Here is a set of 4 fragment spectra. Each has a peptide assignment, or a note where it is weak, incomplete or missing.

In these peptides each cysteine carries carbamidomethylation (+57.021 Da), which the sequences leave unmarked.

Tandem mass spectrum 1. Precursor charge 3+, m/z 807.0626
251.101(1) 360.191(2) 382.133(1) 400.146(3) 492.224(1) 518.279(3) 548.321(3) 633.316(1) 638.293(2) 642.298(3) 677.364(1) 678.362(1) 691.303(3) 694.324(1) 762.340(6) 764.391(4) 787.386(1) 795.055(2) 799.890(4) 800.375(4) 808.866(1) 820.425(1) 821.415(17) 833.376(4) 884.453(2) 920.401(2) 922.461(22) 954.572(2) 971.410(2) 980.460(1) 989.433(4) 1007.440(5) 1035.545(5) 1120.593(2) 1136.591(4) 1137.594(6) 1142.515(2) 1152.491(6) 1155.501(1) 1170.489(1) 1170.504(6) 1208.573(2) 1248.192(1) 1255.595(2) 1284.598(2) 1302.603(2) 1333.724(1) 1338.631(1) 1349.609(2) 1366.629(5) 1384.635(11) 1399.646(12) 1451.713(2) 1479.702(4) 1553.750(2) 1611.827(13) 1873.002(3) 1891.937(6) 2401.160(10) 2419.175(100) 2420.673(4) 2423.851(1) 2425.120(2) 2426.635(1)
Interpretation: none found

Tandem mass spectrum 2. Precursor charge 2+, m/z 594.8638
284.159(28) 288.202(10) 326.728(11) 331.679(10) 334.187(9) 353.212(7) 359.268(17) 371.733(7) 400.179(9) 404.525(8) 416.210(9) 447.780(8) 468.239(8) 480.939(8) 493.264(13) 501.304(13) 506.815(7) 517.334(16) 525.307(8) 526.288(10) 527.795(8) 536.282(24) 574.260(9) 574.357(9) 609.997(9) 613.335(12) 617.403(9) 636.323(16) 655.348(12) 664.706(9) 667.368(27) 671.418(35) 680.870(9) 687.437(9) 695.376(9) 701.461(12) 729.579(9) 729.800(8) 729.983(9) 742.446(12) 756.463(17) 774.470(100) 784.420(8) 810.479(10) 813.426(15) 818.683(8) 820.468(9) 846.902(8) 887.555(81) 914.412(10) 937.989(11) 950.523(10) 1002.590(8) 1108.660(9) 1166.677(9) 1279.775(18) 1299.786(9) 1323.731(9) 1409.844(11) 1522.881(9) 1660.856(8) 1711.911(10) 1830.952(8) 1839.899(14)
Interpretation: TTVISAVGTIVK
Conf.: highly likely
Fragment assignments: 284.16 -> b3-H2O | 359.27 -> y3 | 517.33 -> y5 | 687.44 -> y7 | 756.46 -> y8-H2O | 774.47 -> y8 | 887.56 -> y9

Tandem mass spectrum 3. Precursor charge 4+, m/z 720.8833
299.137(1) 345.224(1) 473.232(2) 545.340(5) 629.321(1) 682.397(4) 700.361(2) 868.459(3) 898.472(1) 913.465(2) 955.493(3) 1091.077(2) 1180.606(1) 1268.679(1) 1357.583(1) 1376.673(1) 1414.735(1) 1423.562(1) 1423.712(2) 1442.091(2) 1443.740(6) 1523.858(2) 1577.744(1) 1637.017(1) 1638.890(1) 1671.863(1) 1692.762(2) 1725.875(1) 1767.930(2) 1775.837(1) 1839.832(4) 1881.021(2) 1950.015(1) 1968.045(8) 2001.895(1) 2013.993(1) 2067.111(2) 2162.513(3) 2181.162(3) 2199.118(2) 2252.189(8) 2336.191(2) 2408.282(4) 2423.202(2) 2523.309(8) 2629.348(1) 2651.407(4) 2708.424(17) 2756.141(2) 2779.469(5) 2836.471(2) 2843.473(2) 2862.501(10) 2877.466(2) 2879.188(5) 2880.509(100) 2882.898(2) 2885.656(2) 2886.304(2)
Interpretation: unknown

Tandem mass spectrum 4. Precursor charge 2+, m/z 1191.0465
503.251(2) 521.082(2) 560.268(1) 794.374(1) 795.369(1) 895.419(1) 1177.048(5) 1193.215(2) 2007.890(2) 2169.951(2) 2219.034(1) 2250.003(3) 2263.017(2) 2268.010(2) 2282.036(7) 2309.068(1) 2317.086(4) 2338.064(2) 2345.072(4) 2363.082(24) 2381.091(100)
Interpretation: no confident match

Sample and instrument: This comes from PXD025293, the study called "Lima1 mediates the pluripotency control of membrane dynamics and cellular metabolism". The sample under study is from Mus musculus. Proteins were cut into peptides with trypsin. The instrument was timsTOF Pro. Multiply charged fragments may be listed at their singly charged m/z, since the data were charge-deconvoluted.